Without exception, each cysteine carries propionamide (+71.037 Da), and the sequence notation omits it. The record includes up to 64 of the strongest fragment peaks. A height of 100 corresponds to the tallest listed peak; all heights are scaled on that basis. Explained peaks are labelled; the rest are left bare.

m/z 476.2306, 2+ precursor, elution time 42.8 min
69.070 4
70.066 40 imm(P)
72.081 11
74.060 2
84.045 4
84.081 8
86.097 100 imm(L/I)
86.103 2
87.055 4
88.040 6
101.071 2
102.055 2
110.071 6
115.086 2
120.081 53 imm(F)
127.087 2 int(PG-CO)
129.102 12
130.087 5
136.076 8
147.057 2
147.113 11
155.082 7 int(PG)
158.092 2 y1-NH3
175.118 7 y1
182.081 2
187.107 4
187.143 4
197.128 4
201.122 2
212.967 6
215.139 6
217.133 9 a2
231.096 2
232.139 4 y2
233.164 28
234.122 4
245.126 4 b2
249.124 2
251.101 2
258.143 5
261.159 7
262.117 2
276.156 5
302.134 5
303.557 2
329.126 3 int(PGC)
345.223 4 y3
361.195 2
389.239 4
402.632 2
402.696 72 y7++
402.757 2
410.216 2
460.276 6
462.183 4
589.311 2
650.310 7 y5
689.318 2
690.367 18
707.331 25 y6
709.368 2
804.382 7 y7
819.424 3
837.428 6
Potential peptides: {"FPGCMLGR": "near certain"}
PTMs: only the fixed ones
Elemental formula: C41H66N12O10S2
Monoisotopic mass: 950.4466 Da
Error: +0.0 ppm
Explained intensity: 59%
Cleavages seen: 6 of 7
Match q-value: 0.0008
Protein's organism: Bos taurus
Precursor neutral mass: 950.447 Da
Another precursor seems to contribute: IFTEALEK (2+, m/z 475.76): 147.113 = y1, 261.159 = b2, 276.156 = y2, 389.239 = y3, 460.276 = y4, 690.367 = y6, 837.428 = y7

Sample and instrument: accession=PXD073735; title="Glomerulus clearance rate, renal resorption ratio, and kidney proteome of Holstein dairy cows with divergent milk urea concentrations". Taxon: Bos taurus. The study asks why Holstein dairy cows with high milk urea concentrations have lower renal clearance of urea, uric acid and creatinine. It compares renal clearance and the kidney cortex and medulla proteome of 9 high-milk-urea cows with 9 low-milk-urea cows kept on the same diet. Conditions of this sample: strain: German Holstein; material: kidney cortex and medulla; medium: total mixed ration, 15% crude protein. Protein digestion was performed with trypsin. The instrument used was Q Exactive HF.